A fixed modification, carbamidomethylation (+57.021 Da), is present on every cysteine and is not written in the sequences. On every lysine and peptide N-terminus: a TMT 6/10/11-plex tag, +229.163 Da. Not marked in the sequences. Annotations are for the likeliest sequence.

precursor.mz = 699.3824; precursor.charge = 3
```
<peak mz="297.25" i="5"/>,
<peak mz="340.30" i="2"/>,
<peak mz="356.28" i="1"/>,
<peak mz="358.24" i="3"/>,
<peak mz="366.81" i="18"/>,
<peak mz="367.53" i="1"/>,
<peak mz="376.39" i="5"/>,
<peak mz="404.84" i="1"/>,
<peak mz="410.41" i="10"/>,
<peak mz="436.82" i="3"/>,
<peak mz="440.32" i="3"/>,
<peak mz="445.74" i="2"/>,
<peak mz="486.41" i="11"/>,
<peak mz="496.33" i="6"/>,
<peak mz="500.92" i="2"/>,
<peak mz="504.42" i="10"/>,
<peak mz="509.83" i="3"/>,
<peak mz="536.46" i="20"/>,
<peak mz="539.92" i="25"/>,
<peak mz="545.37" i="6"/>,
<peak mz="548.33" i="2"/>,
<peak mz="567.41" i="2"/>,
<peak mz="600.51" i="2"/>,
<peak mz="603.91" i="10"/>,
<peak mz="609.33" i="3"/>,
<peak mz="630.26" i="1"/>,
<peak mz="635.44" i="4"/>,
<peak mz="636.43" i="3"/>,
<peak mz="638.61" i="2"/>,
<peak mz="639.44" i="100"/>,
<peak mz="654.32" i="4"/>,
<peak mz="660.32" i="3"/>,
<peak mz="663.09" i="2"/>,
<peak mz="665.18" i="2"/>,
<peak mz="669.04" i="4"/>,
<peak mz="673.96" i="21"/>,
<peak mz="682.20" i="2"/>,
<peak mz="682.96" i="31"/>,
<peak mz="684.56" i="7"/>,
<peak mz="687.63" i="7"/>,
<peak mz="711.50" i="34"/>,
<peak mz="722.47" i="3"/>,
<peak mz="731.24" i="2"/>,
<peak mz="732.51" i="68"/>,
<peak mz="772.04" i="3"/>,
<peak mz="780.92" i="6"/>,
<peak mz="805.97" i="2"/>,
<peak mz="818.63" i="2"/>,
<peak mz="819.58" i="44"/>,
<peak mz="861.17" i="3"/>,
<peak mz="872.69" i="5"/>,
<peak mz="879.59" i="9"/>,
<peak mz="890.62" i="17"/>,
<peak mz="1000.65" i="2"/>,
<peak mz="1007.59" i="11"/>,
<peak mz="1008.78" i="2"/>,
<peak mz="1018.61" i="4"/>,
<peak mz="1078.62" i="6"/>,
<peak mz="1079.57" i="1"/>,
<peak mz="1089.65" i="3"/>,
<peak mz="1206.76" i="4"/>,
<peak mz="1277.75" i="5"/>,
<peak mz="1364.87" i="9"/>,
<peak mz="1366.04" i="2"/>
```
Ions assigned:
y1 +K: 376.39
y2 +C: 536.46
y3 +V: 635.44
y4 +P: 732.51
y4²⁺: 366.81
y5 +S: 819.58
y5²⁺: 410.41
y6 +A: 890.62
y7 +Q: 1018.61
y7²⁺: 509.83
y8 +A: 1089.65
y8²⁺: 545.37
y9²⁺ +Q: 609.33
b1 +Q: 358.24
b2 +Q: 486.41
b4 +PQ: 711.50
b6 +PA: 879.59
b7 +Q: 1007.59
b7²⁺: 504.42
b8 +A: 1078.62
b8²⁺: 539.92
b9 +Q: 1206.76
b9²⁺: 603.91
b10 +A: 1277.75
b10²⁺: 639.44
b11 +S: 1364.87
b11²⁺: 682.96
b13²⁺ +PV: 780.92
y7-H2O²⁺: 500.92
y9-H2O²⁺: 600.51
y11-H2O²⁺: 684.56
b11-H2O²⁺: 673.96
b12-H2O²⁺: 722.47
b13-H2O²⁺: 772.04
b7 M+1: 1008.78
b8 M+1: 1079.57
b11 M+1: 1366.04
Peptide call: QQPQPAQAQASPVCK
Reliability: high
Other candidates: none found
Bond coverage: 12 of 14 | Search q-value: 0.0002 | Organism: Paratrimastix pyriformis | Observed mass: 2095.125 Da

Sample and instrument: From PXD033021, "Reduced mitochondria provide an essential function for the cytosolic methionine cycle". Sample species: Paratrimastix pyriformis. Conditions of this sample: material: cells; tmt channels: differential centrifugation subcellular fractions (LOPIT). The digesting enzyme was trypsin. Fragment spectra were generated by CID and measured on Orbitrap Fusion. Expect fragment mass errors of up to 0.5 m/z.